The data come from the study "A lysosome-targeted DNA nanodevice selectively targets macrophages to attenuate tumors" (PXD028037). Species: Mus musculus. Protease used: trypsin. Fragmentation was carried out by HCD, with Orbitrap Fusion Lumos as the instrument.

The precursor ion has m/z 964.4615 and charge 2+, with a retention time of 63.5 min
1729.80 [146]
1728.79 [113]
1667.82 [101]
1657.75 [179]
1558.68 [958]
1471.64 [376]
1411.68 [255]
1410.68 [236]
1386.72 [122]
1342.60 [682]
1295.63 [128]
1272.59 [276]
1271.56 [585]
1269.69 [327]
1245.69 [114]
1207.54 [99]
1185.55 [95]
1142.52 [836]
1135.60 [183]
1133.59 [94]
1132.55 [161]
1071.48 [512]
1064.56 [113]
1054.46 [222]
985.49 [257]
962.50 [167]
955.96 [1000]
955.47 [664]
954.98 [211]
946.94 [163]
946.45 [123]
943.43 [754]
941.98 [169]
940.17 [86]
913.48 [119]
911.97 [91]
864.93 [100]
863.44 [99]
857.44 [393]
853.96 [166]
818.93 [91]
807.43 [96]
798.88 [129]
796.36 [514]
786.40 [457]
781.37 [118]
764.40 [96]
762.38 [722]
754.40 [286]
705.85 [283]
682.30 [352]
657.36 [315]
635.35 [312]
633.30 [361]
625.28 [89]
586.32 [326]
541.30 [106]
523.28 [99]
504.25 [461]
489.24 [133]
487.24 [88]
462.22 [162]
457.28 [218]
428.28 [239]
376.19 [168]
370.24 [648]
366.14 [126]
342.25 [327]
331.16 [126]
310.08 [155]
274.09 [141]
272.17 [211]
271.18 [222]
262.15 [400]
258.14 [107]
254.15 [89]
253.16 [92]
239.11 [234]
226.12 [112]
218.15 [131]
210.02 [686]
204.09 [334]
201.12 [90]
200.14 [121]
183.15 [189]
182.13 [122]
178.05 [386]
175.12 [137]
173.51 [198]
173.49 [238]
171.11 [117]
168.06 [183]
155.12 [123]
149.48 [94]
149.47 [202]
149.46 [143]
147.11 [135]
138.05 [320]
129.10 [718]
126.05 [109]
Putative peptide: KAAVSEAEAQFYEQNSR
How sure: almost certain, 99%
Mods: none; Formula: C82H126N24O30; Explained intensity: 52%; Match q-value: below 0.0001; From protein: Alpha-N-acetylglucosaminidase (Naglu, O88325); Location: 625-641; Organism: Mus musculus
Peak assignments:
y1 175.12
y2 262.15
y3 376.19
y4 504.25
y5 633.30
y6 796.36
y7 943.43
y8 1071.48
y9 1142.52
y10 1271.56
y11 1342.60
y12 1471.64
y13 1558.68
y14 1657.75
y15 1728.79
b2 200.14
b3 271.18
b4 370.24
b5 457.28
b6 586.32
b7 657.36
b8 786.40
b9 857.44
b10 985.49
b11 1132.55
b12 1295.63
y8-17 1054.46
b2-18 182.13
b3-18 253.16
b3-17 254.15
a4 342.25
precursor-18(2+) 955.47
precursor-17(2+) 955.96
int. AV 171.11
int. AVS 258.14
y15+i 1729.80